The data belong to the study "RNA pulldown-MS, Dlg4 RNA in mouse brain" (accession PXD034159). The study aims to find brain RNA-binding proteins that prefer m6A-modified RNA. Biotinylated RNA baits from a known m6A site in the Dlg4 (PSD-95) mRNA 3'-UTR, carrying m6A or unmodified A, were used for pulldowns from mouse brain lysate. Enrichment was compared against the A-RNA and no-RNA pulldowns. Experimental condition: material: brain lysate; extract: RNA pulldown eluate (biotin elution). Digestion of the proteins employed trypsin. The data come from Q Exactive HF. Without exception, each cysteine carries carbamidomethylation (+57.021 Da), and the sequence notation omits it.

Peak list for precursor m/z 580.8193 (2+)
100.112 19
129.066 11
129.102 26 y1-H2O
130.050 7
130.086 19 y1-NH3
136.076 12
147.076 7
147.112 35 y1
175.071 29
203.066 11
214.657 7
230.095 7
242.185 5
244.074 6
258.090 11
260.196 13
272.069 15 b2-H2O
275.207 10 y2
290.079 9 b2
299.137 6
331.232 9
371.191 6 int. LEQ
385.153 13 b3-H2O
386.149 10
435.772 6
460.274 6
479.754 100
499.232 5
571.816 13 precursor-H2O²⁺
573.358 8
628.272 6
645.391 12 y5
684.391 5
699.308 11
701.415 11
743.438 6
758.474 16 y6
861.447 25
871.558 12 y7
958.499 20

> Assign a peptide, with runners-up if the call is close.
ECLLEQIKK (confidence 90%); else ECILASLNIK (confidence 10%)
The fragments do not clearly separate these candidates.

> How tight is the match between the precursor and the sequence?
Error -2.6 ppm vs. calculated m/z 580.8208.

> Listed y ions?
y1, y2, y5, y6 and y7.